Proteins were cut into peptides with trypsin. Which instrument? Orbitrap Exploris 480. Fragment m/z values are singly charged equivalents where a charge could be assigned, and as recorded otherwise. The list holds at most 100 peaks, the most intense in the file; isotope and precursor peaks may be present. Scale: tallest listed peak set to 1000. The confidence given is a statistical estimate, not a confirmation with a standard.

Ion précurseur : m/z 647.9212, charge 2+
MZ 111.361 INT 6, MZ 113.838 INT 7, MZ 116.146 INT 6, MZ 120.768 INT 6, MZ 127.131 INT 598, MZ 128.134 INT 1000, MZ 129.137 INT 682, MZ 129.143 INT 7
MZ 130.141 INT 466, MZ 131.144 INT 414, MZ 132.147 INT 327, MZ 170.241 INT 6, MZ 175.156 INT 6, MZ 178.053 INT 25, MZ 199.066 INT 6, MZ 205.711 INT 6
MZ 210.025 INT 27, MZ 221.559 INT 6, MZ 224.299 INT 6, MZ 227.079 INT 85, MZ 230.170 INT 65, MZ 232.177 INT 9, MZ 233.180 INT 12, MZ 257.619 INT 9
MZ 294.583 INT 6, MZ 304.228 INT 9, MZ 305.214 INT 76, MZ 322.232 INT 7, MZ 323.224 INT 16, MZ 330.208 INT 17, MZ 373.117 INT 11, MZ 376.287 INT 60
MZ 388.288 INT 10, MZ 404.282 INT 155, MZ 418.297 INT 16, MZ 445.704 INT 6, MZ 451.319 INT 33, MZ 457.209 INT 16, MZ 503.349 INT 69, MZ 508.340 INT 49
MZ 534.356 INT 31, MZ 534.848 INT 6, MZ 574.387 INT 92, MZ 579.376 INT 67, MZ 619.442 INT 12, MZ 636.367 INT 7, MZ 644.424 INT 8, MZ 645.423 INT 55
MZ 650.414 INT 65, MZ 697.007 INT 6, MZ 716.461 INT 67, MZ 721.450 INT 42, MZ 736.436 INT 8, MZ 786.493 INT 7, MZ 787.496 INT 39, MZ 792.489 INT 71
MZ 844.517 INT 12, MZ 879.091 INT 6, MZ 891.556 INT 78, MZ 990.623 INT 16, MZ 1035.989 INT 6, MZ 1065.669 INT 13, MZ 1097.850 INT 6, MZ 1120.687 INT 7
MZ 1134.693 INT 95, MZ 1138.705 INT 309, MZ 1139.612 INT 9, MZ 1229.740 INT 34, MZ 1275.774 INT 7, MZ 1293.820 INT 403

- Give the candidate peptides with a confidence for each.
  #1 [TMTpro]-VVAAAAGK[TMTpro] - 0.99

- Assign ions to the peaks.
  y(1)	451.319
y(2)	508.340
y(3)	579.376
y(4)	650.414
y(5)	721.450
y(6)	792.489
y(7)	891.556
b(1)	404.282
b(2)	503.349
b(3)	574.387
b(4)	645.423
b(5)	716.461
b(6)	787.496
b(7)	844.517
a(1)	376.287
tag ion	305.214
reporter	127.131
reporter	128.134
reporter	129.137
reporter	129.143
reporter	130.141
reporter	131.144
reporter	132.147

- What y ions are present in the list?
  y1, y2, y3, y4, y5, y6 and y7.

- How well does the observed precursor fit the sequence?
  The error is +1.0 ppm, given a calculated m/z of 647.9206.

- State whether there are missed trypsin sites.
  Zero missed sites.

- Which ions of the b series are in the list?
  b1, b2, b3, b4, b5, b6 and b7.